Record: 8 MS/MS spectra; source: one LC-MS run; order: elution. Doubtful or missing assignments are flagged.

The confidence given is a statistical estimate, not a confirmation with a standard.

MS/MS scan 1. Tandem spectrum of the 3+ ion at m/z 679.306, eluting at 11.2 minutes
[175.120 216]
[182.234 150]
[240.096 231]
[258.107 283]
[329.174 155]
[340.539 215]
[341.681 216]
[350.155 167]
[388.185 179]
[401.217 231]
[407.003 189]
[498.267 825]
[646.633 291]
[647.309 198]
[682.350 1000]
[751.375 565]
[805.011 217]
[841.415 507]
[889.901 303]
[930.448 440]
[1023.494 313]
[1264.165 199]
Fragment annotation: 682.350 = y6 | 498.267 = y4 | 751.375 = y7-H3PO4 | 889.901 = y16(2+) | 646.633 = parent-H3PO4(3+) | 258.107 = b2 | 240.096 = b2-H2O | 401.217 = y3 | 175.120 = y1 | 341.681 = y6(2+)
Shortlist: {"EQPSKDTESGKS[+79.9663]PSPPER": "fairly high, 85%"}

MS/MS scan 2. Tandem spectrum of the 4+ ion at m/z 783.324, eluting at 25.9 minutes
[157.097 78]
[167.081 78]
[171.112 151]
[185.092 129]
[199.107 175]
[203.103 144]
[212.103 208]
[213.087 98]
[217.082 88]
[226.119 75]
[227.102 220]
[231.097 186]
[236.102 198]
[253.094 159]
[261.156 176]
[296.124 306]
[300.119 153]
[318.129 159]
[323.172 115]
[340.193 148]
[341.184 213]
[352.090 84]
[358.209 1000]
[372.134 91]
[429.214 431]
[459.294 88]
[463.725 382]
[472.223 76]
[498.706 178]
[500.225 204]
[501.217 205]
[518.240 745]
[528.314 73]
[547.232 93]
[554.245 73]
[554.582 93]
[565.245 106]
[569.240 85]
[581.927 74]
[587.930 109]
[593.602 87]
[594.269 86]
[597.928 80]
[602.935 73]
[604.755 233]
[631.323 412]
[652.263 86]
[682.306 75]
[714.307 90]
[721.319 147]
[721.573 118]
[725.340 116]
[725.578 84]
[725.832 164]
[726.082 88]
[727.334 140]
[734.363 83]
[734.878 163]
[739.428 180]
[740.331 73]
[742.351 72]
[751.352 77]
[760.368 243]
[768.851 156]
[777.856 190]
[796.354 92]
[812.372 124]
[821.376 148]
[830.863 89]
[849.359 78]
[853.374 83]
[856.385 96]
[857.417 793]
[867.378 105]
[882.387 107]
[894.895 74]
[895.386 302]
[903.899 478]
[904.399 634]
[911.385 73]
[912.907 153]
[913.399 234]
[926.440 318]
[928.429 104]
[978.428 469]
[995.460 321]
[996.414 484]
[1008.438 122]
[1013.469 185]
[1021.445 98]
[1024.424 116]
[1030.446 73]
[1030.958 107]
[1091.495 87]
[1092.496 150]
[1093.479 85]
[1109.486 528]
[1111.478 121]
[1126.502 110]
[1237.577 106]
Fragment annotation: 358.209 = y3 | 857.417 = y7 | 518.240 = y4 | 1109.486 = b11 | 996.414 = b10 | 429.214 = y7(2+) | 631.323 = y5 | 463.725 = y8-H3PO4(2+) | 926.440 = y8-H3PO4 | 296.124 = b3-H2O | 760.368 = y6 | 604.755 = y10(2+) | 227.102 = int PE | 341.184 = y3-NH3 | 212.103 = int NP | 501.217 = y4-NH3 | 500.225 = y4-H2O | 777.856 = b15(2+) | 231.097 = int ET | 1013.469 = y9-H3PO4 | 498.706 = b10(2+) | 261.156 = y2 | 199.107 = b2 | 318.129 = int SET | 768.851 = b15-H2O(2+) | 912.907 = b18-H3PO4(2+) | 300.119 = int SET-H2O | 171.112 = a2 | 821.376 = b16(2+) | 203.103 = int ET-CO | 727.334 = b14(2+) | 185.092 = int PS | 812.372 = b16-H2O(2+) | 1024.424 = y8 | 565.245 = b6 | 1237.577 = b12 | 213.087 = int PD | 547.232 = b6-H2O | 372.134 = int C[+57.0215]PN | 217.082 = int SE | 652.263 = b7 | 352.090 = int PSS[+79.9663] | 167.081 = int PS-H2O | 849.359 = b9-H2O | 157.097 = int PS-CO | 742.351 = y6-H2O
Shortlist: {"TPDGGHSSQEIKSETSS[+79.9663]NPSS[+79.9663]PEIC[+57.0215]PNK": "low, 50%", "TPDGGHSSQEIKSETS[+79.9663]SNPSS[+79.9663]PEIC[+57.0215]PNK": "very low, 35%", "TPDGGHSSQEIKSET[+79.9663]SSNPSS[+79.9663]PEIC[+57.0215]PNK": "very low, 15%"}

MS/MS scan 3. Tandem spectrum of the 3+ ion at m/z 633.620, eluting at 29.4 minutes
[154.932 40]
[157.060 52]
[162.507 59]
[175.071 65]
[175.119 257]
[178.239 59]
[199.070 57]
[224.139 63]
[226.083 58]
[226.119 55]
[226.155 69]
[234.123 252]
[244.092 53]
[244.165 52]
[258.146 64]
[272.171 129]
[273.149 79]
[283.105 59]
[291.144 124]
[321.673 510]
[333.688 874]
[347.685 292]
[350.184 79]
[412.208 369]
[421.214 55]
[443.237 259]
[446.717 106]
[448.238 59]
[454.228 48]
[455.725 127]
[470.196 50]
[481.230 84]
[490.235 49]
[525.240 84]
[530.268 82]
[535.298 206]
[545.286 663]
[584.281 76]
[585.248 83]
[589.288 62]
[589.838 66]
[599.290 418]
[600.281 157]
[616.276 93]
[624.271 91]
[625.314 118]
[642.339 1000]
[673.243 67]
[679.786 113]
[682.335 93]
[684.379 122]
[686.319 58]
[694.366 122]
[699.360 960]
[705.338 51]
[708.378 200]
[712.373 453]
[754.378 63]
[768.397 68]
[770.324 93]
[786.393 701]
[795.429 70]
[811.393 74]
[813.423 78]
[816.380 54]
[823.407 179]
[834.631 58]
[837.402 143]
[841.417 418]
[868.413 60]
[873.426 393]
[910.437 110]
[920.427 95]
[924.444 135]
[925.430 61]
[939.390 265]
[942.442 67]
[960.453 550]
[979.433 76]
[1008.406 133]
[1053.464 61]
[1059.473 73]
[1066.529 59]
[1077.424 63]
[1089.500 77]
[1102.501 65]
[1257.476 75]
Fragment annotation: 642.339 = y5 | 699.360 = y6 | 786.393 = y7 | 545.286 = y4 | 960.453 = y9 | 321.673 = y5(2+) | 712.373 = b7-H3PO4 | 841.417 = b8-H3PO4 | 599.290 = b6-H3PO4 | 873.426 = y8 | 939.390 = b8 | 443.237 = b4 | 175.119 = y1 | 1008.406 = b9-H2O | 625.314 = y5-NH3 | 682.335 = y6-NH3 | 530.268 = b5 | 273.149 = y4(2+) | 350.184 = y6(2+) | 1089.500 = y10 | 942.442 = y9-H2O | 175.071 = int SS | 448.238 = y3 | 421.214 = b8-H3PO4(2+) | 157.060 = int SS-H2O | 470.196 = b8(2+)
Shortlist: {"RASQSS[+79.9663]LESSSGPPC[+57.0215]IR": "fairly high, 90%", "RASQS[+79.9663]SLESSSGPPC[+57.0215]IR": "very low, 5%"}

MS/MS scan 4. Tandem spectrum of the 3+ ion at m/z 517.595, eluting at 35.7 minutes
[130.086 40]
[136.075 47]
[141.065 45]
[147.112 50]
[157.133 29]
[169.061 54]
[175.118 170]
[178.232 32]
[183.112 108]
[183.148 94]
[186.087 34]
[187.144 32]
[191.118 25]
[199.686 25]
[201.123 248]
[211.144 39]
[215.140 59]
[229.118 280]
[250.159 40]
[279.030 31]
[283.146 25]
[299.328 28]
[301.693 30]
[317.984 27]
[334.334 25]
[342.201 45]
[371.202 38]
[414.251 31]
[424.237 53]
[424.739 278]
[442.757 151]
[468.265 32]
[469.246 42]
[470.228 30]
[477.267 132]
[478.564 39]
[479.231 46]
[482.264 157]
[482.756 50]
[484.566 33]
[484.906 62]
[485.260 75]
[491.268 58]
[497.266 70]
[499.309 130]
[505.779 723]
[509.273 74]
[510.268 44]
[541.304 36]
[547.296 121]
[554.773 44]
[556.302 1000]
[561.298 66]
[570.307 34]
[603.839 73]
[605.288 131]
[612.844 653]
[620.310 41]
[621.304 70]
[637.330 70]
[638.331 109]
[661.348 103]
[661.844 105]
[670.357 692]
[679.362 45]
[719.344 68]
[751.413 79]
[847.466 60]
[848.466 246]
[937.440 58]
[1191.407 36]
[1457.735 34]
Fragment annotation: 556.302 = y12-H3PO4(2+) | 505.779 = y11-H3PO4(2+) | 670.357 = y14-H3PO4(2+) | 612.844 = y13-H3PO4(2+) | 229.118 = b2 | 201.123 = a2 | 175.118 = y1 | 482.264 = b5-H2O | 442.757 = y9(2+) | 477.267 = y10-H3PO4(2+) | 605.288 = y12(2+) | 499.309 = y4 | 661.844 = y13(2+) | 719.344 = y14(2+) | 215.140 = int LT | 342.201 = b3 | 554.773 = y11(2+) | 250.159 = y4(2+) | 187.144 = int LT-CO | 414.251 = y8(2+)
Shortlist: {"LDLTGS[+79.9663]GGTAVPARR": "high, 99%"}

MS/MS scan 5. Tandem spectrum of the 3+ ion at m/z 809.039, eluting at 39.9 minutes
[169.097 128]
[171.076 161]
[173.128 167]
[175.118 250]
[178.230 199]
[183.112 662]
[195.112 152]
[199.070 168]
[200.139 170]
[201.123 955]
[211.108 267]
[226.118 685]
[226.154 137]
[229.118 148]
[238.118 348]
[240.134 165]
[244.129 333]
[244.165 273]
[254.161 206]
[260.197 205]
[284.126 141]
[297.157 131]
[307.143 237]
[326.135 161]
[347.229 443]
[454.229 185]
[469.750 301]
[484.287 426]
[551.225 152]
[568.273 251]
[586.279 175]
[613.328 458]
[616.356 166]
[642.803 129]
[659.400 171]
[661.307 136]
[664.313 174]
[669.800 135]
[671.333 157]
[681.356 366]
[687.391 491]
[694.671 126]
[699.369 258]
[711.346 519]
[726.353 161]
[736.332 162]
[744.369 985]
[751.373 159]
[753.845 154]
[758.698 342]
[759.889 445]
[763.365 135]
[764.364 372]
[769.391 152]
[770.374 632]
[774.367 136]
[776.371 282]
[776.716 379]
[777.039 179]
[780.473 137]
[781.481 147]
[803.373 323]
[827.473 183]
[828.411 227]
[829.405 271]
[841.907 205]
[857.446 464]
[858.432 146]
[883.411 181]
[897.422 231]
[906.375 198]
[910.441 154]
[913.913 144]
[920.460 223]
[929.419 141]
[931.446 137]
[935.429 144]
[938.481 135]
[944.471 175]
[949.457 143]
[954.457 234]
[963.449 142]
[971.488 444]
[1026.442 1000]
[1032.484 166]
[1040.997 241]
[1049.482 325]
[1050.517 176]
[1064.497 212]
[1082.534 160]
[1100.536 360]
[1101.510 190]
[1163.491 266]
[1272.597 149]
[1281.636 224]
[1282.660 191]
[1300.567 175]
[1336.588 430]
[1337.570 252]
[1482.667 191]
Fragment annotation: 744.369 = y6 | 201.123 = a2 | 857.446 = y7 | 613.328 = y5 | 971.488 = y8 | 347.229 = y3 | 484.287 = y4 | 681.356 = b6-H2O | 1100.536 = y9 | 803.373 = parent-NH3(3+) | 469.750 = b8-H2O(2+) | 776.371 = parent-H3PO4(3+) | 211.108 = b2-H2O | 699.369 = b6 | 568.273 = b5-H2O | 954.457 = y8-NH3 | 260.197 = y2 | 454.229 = b4-H2O | 827.473 = b7 | 586.279 = b5 | 1032.484 = y17-H2O(2+) | 326.135 = b3-H2O | 726.353 = y6-H2O | 1082.534 = y9-H2O | 229.118 = b2 | 938.481 = b8-H2O | 642.803 = y11-H3PO4(2+)
Shortlist: {"EVDKNLKESS[+79.9663]DENLMEHSLK": "low, 55%", "EVDKNLKES[+79.9663]SDENLMEHSLK": "low, 45%"}

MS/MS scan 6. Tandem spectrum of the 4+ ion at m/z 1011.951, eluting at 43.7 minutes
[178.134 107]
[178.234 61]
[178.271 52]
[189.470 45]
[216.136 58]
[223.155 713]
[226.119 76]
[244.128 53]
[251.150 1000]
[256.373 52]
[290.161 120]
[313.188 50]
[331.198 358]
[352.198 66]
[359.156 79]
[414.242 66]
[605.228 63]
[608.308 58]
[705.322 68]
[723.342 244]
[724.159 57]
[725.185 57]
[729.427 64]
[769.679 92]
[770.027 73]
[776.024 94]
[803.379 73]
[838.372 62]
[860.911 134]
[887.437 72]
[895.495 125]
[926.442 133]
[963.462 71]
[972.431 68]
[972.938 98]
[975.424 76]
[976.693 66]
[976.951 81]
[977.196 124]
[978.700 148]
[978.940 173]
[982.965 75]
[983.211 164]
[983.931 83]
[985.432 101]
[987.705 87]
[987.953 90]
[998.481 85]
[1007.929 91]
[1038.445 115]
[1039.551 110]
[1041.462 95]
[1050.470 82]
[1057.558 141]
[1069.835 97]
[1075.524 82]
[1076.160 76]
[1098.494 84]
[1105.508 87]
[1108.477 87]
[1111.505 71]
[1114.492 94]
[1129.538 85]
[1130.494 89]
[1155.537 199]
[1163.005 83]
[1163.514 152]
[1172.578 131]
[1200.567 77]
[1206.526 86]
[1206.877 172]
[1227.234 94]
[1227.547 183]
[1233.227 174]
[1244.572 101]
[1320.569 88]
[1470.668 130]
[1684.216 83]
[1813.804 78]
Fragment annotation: 251.150 = b2 | 223.155 = a2 | 331.198 = y3 | 723.342 = b6 | 1155.537 = y10 | 1163.514 = b20(2+) 13C | 1057.558 = y10-H3PO4 | 860.911 = b15(2+) | 926.442 = b16(2+) | 1172.578 = y11-H3PO4 | 1470.668 = y13 | 985.432 = y8 | 1244.572 = b21(2+) | 1041.462 = b18(2+) | 1320.569 = y23(2+) | 1105.508 = b19(2+) | 983.931 = b17(2+) | 1163.005 = b20(2+) | 359.156 = int DDK | 975.424 = b17-NH3(2+) | 963.462 = b8-NH3 | 705.322 = b6-H2O | 352.198 = b3 | 414.242 = y4-H3PO4 | 608.308 = b5 | 216.136 = y2-H2O | 244.128 = int DK | 313.188 = y3-H2O
Shortlist: {"HLTQQDTRPAEQSLDMDDKDYSEADGLSERTT[+79.9663]PSK": "low, 45%", "HLTQQDTRPAEQSLDMDDKDYSEADGLS[+79.9663]ERTTPSK": "very low, 25%", "HLTQQDTRPAEQSLDMDDKDYSEADGLSERT[+79.9663]TPSK": "very low, 15%", "HLTQQDTRPAEQSLDMDDKDYSEADGLSERTTPS[+79.9663]K": "very low, 10%"}

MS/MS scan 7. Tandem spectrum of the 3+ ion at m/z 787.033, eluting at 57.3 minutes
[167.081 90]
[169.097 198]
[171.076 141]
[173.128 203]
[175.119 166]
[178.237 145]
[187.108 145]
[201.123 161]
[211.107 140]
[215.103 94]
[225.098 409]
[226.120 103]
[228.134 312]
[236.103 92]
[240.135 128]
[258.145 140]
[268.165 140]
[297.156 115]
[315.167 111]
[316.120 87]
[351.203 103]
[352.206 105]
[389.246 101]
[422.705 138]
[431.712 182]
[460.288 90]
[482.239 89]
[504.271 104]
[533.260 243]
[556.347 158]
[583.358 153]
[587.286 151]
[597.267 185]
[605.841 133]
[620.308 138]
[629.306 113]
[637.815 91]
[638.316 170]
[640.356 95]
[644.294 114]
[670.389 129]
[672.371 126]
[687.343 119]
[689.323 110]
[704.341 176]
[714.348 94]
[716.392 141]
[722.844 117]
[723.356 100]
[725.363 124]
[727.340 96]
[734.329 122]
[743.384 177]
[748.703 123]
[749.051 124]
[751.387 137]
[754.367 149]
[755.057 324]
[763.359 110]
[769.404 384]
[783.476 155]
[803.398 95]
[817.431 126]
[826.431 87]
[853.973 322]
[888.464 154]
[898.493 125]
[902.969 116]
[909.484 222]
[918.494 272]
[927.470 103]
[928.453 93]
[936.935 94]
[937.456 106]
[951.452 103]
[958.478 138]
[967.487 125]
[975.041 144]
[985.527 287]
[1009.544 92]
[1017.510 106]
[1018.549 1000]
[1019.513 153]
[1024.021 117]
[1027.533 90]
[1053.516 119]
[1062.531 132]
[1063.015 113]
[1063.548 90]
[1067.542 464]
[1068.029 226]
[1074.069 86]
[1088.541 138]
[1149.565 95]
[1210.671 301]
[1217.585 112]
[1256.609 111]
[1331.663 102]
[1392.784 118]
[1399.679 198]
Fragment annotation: 225.098 = b2 | 1399.679 = y13-H3PO4 | 597.267 = b6 | 431.712 = b8(2+) | 704.341 = y6 | 888.464 = y8 | 587.286 = b11-H3PO4(2+) | 754.367 = parent-H3PO4(3+) | 258.145 = y2-H2O | 1088.541 = y10 | 422.705 = b8-H2O(2+) | 1062.531 = y20-H3PO4(2+) | 817.431 = y7 | 734.329 = b7 | 722.844 = b14-H3PO4(2+) | 1217.585 = y11 | 1017.510 = y9 | 504.271 = y4 | 389.246 = y3 | 936.935 = b18-H3PO4(2+) | 482.239 = b5
Shortlist: {"HSSLGDHKS[+79.9663]LEAEALAEDIEK": "high, 99%"}

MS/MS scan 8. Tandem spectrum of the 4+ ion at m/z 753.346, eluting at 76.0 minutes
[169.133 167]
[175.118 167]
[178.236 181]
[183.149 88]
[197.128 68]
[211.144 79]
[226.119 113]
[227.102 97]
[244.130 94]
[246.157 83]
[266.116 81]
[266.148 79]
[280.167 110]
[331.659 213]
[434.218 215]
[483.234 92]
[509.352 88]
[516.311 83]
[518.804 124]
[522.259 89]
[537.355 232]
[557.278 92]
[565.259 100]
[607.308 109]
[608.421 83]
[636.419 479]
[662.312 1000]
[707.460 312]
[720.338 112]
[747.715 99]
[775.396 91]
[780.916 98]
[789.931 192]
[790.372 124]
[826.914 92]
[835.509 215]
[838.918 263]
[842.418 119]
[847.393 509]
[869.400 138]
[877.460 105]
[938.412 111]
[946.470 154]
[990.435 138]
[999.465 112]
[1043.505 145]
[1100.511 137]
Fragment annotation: 662.312 = y6 | 847.393 = y8 | 636.419 = b6 | 707.460 = b7 | 537.355 = b5 | 434.218 = y4 | 835.509 = b8 | 331.659 = y6(2+) | 169.133 = int PV-CO | 175.118 = y1 | 946.470 = y9 | 1043.505 = y10 | 518.804 = b10(2+) | 790.372 = y7 | 226.119 = int QP | 565.259 = y5 | 522.259 = y10(2+) | 183.149 = int IP-CO | 608.421 = a6 | 246.157 = y2 | 211.144 = int IP | 197.128 = int PV
Shortlist: {"GRIPIVAQNSEEES[+79.9663]PLS[+79.9663]PVGQPMGMAR": "medium, 65%", "GRIPIVAQNS[+79.9663]EEES[+79.9663]PLSPVGQPMGMAR": "very low, 20%", "GRIPIVAQNS[+79.9663]EEESPLS[+79.9663]PVGQPMGMAR": "very low, 10%"}

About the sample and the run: Biological source: Mus musculus. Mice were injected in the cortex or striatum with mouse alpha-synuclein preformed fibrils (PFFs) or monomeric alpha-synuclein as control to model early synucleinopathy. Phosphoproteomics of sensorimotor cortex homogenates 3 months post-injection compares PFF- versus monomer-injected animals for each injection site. Sample details: strain: C57; material: sensorimotor cortex homogenate; treatment: alpha-synuclein preformed fibrils; time: 3 months post-injection; extract: phosphopeptide enrichment (PolyMAC). Digestion was done with trypsin. Fragmentation: HCD; instrument: Orbitrap Fusion Lumos.